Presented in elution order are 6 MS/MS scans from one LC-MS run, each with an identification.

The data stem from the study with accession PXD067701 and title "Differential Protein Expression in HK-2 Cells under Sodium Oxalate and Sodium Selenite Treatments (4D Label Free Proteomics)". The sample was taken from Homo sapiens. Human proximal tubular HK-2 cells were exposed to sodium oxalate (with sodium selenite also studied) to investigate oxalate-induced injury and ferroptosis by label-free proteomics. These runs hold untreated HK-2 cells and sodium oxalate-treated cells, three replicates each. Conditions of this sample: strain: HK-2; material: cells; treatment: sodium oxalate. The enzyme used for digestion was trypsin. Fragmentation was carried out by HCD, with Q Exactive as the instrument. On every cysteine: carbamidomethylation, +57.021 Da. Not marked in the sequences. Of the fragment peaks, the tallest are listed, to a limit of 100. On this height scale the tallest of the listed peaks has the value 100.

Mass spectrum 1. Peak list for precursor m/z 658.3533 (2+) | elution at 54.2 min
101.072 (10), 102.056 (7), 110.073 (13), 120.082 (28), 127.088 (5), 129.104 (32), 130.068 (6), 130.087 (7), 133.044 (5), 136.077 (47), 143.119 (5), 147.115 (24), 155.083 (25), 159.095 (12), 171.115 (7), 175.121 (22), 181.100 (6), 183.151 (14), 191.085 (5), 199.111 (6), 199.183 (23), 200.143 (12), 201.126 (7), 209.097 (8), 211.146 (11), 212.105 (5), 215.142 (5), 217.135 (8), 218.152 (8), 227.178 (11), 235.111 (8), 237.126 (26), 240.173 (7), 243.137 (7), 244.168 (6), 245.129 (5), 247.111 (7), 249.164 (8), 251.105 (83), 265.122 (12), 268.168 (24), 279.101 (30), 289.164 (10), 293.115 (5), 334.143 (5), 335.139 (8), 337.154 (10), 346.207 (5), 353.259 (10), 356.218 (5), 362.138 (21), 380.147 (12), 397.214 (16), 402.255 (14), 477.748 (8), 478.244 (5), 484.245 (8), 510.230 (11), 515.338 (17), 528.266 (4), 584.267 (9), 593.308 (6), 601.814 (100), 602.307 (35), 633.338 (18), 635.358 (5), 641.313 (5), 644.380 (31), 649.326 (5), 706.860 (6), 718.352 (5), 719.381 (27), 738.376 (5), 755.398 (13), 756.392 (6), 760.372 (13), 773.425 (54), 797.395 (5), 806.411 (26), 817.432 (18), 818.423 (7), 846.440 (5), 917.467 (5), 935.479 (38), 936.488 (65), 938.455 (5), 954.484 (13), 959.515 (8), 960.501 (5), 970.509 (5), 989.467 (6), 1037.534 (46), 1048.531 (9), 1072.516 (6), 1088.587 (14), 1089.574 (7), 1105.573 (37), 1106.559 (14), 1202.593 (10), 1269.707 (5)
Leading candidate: IPGIESPFEQAK (90%)
Modifications: none | Cleavages seen: 8 of 11 | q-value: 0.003 | Cleavage: one end was not made by the enzyme
Ion assignments:
* 101.072 = immonium Q
* 102.056 = immonium E
* 120.082 = immonium F
* 129.104 = y1-H2O
* 130.087 = y1-NH3
* 147.115 = y1
* 183.151 = a2
* 200.143 = y2-H2O
* 201.126 = y2-NH3
* 211.146 = b2
* 218.152 = y2
* 240.173 = a3
* 268.168 = b3
* 346.207 = y3
* 397.214 = int. PGIE
* 484.245 = int. PGIES
* 593.308 = y11-NH3²⁺
* 601.814 = y11²⁺
* 719.381 = y6
* 806.411 = y7
* 970.509 = b9
* 1048.531 = y9
* 1105.573 = y10
* 1202.593 = y11

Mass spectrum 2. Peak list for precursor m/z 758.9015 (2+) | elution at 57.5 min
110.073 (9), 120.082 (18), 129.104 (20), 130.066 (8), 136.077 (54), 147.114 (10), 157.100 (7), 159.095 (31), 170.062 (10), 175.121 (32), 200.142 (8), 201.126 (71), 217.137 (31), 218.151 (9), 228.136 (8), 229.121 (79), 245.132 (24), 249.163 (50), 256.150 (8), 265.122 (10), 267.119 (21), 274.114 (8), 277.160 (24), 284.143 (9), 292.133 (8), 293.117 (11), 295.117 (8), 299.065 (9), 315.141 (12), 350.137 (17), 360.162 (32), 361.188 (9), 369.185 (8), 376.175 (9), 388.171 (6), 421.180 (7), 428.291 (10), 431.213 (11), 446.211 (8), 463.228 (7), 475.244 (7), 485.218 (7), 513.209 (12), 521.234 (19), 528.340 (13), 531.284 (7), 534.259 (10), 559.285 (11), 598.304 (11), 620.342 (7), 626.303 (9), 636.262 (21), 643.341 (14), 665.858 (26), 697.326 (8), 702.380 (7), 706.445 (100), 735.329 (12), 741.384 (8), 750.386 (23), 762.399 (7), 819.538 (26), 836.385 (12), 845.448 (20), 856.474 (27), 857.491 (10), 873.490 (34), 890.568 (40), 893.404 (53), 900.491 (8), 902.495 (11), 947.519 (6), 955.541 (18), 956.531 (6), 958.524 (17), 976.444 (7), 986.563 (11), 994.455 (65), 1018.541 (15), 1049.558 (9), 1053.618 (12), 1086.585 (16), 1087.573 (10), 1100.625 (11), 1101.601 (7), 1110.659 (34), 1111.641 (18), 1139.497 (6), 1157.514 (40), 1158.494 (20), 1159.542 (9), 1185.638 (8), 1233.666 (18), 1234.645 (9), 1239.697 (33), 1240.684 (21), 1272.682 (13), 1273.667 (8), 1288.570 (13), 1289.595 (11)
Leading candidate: WPFMVVNDAGRPK (90%)
Modifications: none | Cleavages seen: 6 of 12 | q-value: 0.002 | Cleavage: one end was not made by the enzyme
Ion assignments:
* 120.082 = immonium F
* 129.104 = y1-H2O
* 147.114 = y1
* 159.095 = a1
* 256.150 = a2
* 284.143 = b2
* 431.213 = b3
* 665.858 = y12²⁺
* 750.386 = parent-NH3²⁺
* 856.474 = y8
* 955.541 = y9
* 1086.585 = y10
* 1233.666 = y11

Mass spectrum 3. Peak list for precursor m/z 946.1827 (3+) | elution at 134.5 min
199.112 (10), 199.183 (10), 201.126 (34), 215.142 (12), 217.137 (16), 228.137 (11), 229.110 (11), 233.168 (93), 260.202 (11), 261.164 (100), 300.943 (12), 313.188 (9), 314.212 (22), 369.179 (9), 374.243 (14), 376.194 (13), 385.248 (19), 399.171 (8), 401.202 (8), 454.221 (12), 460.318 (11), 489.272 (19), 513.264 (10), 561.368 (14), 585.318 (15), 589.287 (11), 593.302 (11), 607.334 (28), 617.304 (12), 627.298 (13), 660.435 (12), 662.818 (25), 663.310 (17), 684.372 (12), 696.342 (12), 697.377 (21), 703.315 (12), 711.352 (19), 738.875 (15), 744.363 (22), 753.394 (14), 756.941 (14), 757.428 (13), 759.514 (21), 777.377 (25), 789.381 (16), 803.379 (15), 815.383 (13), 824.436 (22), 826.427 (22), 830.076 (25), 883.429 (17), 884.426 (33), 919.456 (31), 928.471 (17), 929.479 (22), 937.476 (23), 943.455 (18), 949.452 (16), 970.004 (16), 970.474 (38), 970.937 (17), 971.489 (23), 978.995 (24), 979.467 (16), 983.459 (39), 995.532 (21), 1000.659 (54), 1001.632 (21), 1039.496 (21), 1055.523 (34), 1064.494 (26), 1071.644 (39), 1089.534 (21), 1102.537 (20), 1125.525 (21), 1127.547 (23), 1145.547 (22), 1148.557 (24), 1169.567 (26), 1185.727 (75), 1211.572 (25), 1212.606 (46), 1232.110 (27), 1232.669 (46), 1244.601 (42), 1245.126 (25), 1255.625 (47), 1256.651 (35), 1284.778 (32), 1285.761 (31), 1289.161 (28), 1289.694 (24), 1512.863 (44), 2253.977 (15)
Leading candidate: LFLN[Deamidated]EDDKPHNPMVNAGAIVVTSLIK (85%); alternatively LFLNEDDKPHN[Deamidated]PMVNAGAIVVTSLIK (10%)
Modifications: deamidation on N4 | Cleavages seen: 14 of 25 | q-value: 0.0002
Ion assignments, assuming the first:
* 233.168 = a2
* 260.202 = y2
* 261.164 = b2
* 313.188 = int. AGAI
* 314.212 = int. SLI
* 374.243 = b3
* 460.318 = y4
* 489.272 = b4
* 561.368 = y5
* 660.435 = y6
* 662.818 = b11²⁺
* 711.352 = b12²⁺
* 756.941 = y15²⁺
* 759.514 = y7
* 883.429 = b15²⁺
* 1000.659 = y10
* 1039.496 = b19²⁺
* 1055.523 = b9-H2O
* 1185.727 = y12
* 1232.110 = y23²⁺
* 1284.778 = y13
* 1289.161 = b24²⁺
* 1512.863 = y15

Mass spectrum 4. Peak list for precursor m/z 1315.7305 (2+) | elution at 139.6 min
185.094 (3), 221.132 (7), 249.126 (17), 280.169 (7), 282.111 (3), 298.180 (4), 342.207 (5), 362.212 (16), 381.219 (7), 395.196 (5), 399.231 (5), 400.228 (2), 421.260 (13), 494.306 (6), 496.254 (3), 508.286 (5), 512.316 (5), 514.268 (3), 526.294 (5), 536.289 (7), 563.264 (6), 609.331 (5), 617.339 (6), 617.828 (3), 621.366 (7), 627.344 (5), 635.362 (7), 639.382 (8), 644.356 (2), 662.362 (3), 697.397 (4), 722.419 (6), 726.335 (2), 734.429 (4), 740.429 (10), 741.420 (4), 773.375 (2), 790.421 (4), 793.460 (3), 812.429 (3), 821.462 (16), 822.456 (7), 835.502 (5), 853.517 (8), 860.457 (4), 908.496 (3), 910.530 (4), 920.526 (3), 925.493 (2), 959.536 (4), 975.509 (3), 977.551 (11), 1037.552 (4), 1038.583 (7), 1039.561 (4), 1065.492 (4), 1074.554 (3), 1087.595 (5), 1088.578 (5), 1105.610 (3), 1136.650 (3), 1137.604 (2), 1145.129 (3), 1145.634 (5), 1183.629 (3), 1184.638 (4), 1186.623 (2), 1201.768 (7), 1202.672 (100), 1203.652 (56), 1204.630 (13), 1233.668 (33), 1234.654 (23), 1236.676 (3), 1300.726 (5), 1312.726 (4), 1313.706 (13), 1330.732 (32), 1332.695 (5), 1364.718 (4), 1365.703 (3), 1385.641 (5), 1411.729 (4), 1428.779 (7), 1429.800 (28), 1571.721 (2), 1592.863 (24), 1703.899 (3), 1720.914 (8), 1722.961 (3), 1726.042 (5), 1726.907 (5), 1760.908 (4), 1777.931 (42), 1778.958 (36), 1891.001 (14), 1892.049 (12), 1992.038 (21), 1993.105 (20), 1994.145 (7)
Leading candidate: LLDPSITLGQYVQPQGVSVVDFVR (99%)
Modifications: none | Cleavages seen: 18 of 23 | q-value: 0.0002 | Cleavage: one end was not made by the enzyme
Ion assignments:
* 185.094 = int. PS
* 280.169 = int. PSI-H2O
* 298.180 = int. PSI
* 342.207 = b3
* 399.231 = int. PSIT
* 421.260 = y3
* 508.286 = b5-H2O
* 512.316 = int. PSITL
* 526.294 = b5
* 536.289 = y4
* 617.339 = y5-H2O
* 621.366 = b6-H2O
* 635.362 = y5
* 639.382 = b6
* 722.419 = b7-H2O
* 734.429 = y6
* 740.429 = b7
* 821.462 = y7
* 835.502 = b8-H2O
* 853.517 = b8
* 910.530 = b9
* 920.526 = y8
* 959.536 = y9-H2O
* 977.551 = y9
* 1038.583 = b10
* 1087.595 = y10-H2O
* 1088.578 = y10-NH3
* 1105.610 = y10
* 1145.129 = y21²⁺
* 1145.634 = y21²⁺ isotope
* 1183.629 = b11-H2O
* 1184.638 = b11-NH3
* 1202.672 = y11
* 1300.726 = b12
* 1312.726 = y12-H2O
* 1313.706 = y12-NH3
* 1330.732 = y12
* 1428.779 = b13
* 1429.800 = y13
* 1592.863 = y14
* 1703.899 = y15-NH3
* 1720.914 = y15
* 1760.908 = y16-NH3
* 1777.931 = y16
* 1891.001 = y17
* 1992.038 = y18

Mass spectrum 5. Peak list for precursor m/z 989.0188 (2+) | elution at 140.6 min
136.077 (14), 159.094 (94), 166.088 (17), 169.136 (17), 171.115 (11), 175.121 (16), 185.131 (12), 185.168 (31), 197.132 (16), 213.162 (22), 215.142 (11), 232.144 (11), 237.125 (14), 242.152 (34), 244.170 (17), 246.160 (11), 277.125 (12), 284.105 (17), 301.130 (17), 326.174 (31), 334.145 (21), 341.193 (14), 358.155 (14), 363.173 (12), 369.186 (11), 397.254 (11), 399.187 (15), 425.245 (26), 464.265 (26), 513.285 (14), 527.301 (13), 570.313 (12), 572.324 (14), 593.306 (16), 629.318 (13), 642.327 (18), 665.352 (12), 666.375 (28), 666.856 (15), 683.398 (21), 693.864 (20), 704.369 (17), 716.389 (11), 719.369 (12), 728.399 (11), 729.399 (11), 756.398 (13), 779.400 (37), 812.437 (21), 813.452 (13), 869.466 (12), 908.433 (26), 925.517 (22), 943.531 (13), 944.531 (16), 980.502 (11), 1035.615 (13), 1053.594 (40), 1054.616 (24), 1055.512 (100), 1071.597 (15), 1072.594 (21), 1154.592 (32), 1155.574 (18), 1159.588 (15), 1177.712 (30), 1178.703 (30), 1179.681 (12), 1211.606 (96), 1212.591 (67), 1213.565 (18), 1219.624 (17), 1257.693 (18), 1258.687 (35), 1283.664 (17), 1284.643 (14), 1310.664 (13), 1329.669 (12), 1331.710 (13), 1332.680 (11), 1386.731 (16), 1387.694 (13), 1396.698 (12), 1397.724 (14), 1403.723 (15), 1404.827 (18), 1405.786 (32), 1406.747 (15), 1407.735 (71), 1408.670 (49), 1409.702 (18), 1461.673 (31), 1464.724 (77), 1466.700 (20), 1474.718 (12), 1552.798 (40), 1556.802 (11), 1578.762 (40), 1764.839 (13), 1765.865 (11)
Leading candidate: IVWNGPVGVFEWEAFAR (99%)
Modifications: none | Cleavages seen: 14 of 16 | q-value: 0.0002 | Cleavage: one end was not made by the enzyme
Ion assignments:
* 159.094 = immonium W
* 175.121 = y1
* 185.168 = a2
* 213.162 = b2
* 246.160 = y2
* 358.155 = int. WNG
* 464.265 = y4
* 513.285 = b4
* 570.313 = b5
* 593.306 = y5
* 704.369 = y12²⁺
* 779.400 = y6
* 908.433 = y7
* 980.502 = parent-NH3²⁺
* 1055.512 = y8
* 1154.592 = y9
* 1211.606 = y10
* 1310.664 = y11
* 1407.735 = y12
* 1464.724 = y13
* 1578.762 = y14
* 1764.839 = y15

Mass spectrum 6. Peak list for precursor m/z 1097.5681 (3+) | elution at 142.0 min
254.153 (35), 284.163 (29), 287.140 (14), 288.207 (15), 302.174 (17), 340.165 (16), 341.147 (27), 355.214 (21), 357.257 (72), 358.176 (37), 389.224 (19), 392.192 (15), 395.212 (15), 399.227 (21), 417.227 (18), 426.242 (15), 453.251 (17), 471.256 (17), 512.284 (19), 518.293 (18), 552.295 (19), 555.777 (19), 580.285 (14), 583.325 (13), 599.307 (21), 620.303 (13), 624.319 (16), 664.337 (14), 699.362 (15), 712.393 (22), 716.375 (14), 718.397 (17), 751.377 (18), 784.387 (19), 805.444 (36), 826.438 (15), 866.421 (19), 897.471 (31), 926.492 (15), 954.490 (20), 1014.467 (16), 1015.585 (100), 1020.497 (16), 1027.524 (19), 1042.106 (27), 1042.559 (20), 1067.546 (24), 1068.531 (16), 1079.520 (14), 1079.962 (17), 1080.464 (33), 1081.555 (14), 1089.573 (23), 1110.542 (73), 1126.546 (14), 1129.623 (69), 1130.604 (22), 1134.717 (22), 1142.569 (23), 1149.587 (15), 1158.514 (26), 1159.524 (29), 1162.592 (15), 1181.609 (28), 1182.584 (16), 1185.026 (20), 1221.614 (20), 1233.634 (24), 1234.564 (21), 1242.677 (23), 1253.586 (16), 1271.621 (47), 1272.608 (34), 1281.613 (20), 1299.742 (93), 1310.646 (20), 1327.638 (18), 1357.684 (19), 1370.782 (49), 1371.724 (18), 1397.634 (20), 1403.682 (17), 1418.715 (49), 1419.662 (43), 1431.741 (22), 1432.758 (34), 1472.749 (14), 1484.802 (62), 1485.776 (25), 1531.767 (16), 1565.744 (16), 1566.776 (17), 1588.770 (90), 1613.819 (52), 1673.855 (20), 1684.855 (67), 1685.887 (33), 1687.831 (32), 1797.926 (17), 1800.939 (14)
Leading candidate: QSAAIGALQEASEAYLVGLFEDTNLCAIHAK (99%)
Modifications: only the fixed ones | Cleavages seen: 16 of 30 | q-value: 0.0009 | Cleavage: one end was not made by the enzyme
Ion assignments:
* 287.140 = b3
* 340.165 = b4-H2O
* 341.147 = b4-NH3
* 355.214 = y3
* 358.176 = b4
* 453.251 = b5-H2O
* 471.256 = b5
* 599.307 = b7
* 699.362 = y6
* 712.393 = b8
* 926.492 = y8
* 1027.524 = y9
* 1110.542 = b12-NH3
* 1142.569 = y10
* 1253.586 = y11-H2O
* 1271.621 = y11
* 1281.613 = y23-NH3²⁺
* 1310.646 = b14-NH3
* 1327.638 = b14
* 1531.767 = y13
* 1588.770 = y14
* 1684.855 = b17-H2O
* 1687.831 = y15
* 1800.939 = y16